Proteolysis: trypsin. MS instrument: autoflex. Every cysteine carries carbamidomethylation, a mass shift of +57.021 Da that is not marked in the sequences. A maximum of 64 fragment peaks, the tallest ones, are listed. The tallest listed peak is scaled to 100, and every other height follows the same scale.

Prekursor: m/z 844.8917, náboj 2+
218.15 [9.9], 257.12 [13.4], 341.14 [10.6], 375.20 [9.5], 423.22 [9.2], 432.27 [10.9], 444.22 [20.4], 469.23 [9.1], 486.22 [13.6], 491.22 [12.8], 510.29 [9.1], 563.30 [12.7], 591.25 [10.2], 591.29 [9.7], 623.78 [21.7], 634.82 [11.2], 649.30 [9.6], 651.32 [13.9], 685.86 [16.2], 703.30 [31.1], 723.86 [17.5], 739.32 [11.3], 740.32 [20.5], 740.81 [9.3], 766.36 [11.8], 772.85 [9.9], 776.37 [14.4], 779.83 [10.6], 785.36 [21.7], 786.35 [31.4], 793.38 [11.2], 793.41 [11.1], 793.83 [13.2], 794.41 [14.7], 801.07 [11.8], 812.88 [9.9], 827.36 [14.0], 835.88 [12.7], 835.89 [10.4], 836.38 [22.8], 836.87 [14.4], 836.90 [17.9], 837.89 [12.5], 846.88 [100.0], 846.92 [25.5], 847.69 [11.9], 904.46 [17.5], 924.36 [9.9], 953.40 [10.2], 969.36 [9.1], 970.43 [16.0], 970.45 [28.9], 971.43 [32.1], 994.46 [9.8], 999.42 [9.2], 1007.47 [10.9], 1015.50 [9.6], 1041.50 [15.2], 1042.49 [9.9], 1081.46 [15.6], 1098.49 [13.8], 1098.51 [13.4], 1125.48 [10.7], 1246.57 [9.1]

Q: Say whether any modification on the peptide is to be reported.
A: Modifications to report: none.

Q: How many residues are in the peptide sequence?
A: It contains 15 residues.

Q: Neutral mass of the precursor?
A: M = (m/z − 1.00728) × 2 = 1687.769 Da.

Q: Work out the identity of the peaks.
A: y3+ at 375.20, b4+ at 444.22, a5+ at 563.30, b5+ at 591.29, b12-NH3++ at 649.30, y12++ at 703.30, b7+ at 776.37, y14-NH3++ at 779.83, y7+ at 785.36, parent-H2O++ at 835.89, parent-NH3++ at 836.38, y9-NH3+ at 953.40, y9+ at 970.43, b9+ at 1041.50, y10-NH3+ at 1081.46, y10+ at 1098.49, b10+ at 1098.51

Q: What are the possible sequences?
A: LVACFQGQHGTDAER
Posterior probability: 0.99
Not ruled out: none

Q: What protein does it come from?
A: Rho GTPase-activating protein 17 (ARHGAP17, Q68EM7), residues 50 to 64.

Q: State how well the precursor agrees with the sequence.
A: Expected m/z 844.8941; deviation -2.8 ppm.